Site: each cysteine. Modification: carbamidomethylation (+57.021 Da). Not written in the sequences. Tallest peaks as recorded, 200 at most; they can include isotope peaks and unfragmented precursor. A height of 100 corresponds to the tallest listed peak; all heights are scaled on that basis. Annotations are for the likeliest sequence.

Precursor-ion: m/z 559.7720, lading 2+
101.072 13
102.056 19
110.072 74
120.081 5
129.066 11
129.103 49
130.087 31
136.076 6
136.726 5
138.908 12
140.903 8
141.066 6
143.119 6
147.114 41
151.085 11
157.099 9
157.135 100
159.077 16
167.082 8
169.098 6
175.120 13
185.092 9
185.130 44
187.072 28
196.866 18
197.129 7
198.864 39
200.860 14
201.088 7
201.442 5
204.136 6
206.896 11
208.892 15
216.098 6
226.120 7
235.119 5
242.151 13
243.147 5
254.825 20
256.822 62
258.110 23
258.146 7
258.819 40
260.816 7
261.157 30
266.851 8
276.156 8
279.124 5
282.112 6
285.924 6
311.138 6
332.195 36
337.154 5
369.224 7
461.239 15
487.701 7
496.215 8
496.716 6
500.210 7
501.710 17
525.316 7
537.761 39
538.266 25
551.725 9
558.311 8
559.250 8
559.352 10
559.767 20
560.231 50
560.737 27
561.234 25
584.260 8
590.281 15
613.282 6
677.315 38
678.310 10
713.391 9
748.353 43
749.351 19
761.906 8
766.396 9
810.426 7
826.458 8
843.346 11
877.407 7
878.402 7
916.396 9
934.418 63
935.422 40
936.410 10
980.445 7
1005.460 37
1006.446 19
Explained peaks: 147.114 y1, 204.136 y2, 261.157 y3, 332.195 y4, 461.239 y5, 590.281 y6, 677.315 y7, 748.353 y8, 934.418 y10, 1005.460 y11, 185.130 b2, 242.151 b3, 129.103 y1-H2O, 130.087 y1-NH3, 243.147 y3-H2O, 157.135 a2, 258.110 int(AGE), 102.056 E immonium, 749.351 y8 13C, 935.422 y10 13C
Leading candidate: LAGEASEEAGGK - almost certain
PTMs: none
Theoretical neutral mass: 1117.5251 Da
Cleavages seen: 11 of 11
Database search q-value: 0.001

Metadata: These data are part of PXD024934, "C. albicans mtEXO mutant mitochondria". Derived from Candida albicans. Experimental condition: material: isolated mitochondria; extract: FASP trypsin digest. Digestion protease: trypsin. Instrument used: LTQ Orbitrap Elite. Fragmentation used: HCD.